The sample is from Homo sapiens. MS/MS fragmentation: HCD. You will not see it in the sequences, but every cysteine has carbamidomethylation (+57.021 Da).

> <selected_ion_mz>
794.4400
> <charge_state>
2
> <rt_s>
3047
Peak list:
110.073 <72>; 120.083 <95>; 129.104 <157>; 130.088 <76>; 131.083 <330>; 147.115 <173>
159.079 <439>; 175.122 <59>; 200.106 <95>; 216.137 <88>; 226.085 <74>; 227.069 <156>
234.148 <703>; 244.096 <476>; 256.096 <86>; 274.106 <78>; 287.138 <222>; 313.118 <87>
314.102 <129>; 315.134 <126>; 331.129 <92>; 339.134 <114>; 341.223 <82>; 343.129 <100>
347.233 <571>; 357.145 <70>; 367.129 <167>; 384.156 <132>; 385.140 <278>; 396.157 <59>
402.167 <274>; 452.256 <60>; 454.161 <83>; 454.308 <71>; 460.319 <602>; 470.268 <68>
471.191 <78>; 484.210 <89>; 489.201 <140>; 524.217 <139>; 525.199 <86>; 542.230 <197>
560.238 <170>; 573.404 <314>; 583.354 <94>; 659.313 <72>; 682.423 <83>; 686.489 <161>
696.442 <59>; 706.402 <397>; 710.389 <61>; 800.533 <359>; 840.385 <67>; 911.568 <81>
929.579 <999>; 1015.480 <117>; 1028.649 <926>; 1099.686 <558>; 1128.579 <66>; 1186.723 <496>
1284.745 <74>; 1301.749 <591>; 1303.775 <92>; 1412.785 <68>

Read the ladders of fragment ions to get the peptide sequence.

Since the precursor at m/z 794.4400 has charge 2+, its neutral mass is 1586.865 Da.

y series (read from the C-terminus; start 19.018, water plus a proton):
y1 147.115: +128.097 = K
y2 234.148: +87.033 = S
y3 347.233: +113.085 = L/I
y4 460.319: +113.086 = L/I
y5 573.404: +113.085 = L/I
y6 686.489: +113.085 = L/I
y7 800.533: +114.044 = N
y8 929.579: +129.046 = E
y9 1028.649: +99.070 = V
y10 1099.686: +71.037 = A
y11 1186.723: +87.037 = S
y12 1301.749: +115.026 = D
From the end of the y ladder to the whole peptide (MH+): 286.12 = a gap that this step does not resolve

Start at 1.007 (a proton) and follow the b series from the N-terminus:
b2 159.079: +158.072 = a gap (could be A + S, or G + T, in either order)
b3 287.138: +128.059 = Q
b4 402.167: +115.029 = D
b5 489.201: +87.034 = S
b6 560.238: +71.037 = A
b7 659.313: +99.075 = V
b(n) 1015.480: +356.167 = a gap that this step does not resolve

So far the sequence reads [158.072 Da]QDSAVENLLLLSK, with masses in place of the unread parts. L = Leu or Ile.

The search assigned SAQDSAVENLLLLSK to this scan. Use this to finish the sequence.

158.072 Da is SA, whose residues add up to 158.069.
The peptide's calculated mass is 1586.852 Da.

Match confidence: high
Assignments: 147.115: y1 +K; 234.148: y2 +S; 347.233: y3 +L; 460.319: y4 +L; 573.404: y5 +L; 686.489: y6 +L; 800.533: y7 +N; 929.579: y8 +E; 1028.649: y9 +V; 1099.686: y10 +A; 1186.723: y11 +S; 1301.749: y12 +D; 159.079: b2 +SA; 287.138: b3 +Q; 402.167: b4 +D; 489.201: b5 +S; 560.238: b6 +A; 659.313: b7 +V; 1015.480: b10 +ENL; 129.104: y1-H2O; 130.088: y1-NH3; 216.137: y2-H2O; 911.568: y8-H2O; 1412.785: y13-NH3; 706.402: y13-H2O^2; 384.156: b4-H2O; 385.140: b4-NH3; 471.191: b5-H2O; 542.230: b6-H2O; 131.083: a2; 200.106: internal AQ; 244.096: internal QD; 256.096: internal DSA-H2O; 274.106: internal DSA; 313.118: internal QDS-H2O; 315.134: internal AQD; 331.129: internal QDS; 341.223: internal NLL; 454.308: internal NLLL; 470.268: internal ENLL